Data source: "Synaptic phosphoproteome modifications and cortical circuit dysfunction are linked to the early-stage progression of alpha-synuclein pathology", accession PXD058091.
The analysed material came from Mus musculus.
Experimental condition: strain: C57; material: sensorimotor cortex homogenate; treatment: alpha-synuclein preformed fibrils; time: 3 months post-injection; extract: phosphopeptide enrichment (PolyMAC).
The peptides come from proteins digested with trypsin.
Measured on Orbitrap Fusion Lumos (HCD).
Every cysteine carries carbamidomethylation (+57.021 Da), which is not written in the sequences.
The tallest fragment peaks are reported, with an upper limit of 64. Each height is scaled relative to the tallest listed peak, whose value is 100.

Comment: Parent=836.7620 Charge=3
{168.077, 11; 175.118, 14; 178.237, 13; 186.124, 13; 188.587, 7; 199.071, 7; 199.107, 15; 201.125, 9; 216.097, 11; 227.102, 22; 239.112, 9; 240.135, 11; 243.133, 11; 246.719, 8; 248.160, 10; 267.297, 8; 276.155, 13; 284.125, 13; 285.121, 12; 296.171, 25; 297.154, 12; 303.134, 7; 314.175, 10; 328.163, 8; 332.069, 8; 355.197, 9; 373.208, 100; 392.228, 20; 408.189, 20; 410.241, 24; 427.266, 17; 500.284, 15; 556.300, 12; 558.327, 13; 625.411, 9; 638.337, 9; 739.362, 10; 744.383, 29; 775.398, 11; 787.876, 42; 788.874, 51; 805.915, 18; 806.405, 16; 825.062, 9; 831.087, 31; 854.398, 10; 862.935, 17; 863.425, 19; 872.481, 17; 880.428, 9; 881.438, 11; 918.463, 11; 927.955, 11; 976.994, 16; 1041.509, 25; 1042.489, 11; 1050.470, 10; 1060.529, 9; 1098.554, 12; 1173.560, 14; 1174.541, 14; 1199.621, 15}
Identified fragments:
ion	m/z
y2 +EK	276.155
y3 +P	373.208
y5 +GK	558.327
y7 +GE	744.383
y8 +K	872.481
y11 +AQQ	1199.621
y15^2+	805.915
y17^2+ +GG	862.935
y19^2+ +VE	976.994
y20^2+ +E	1041.509
b4	427.266
b5 +E	556.300
y3-H2O	355.197
y18-H2O^2+	918.463
b2-H2O	168.077
b3-H2O	296.171
b3-NH3	297.154
b4-NH3	410.241
b9-NH3	881.438
prec-NH3^3+	831.087
internal GK	186.124
internal PE-CO	199.107
internal PE	227.102
internal LE	243.133
internal PGE	284.125
internal QAQ	328.163
Sequence: QGKLEVEGGPGEQAQQKGEGKPEK
Confidence: 0.90
Calculated mass: 2507.2616 Da | Bond coverage: 10 of 23 | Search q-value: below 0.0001 | Precursor neutral mass: 2507.264 Da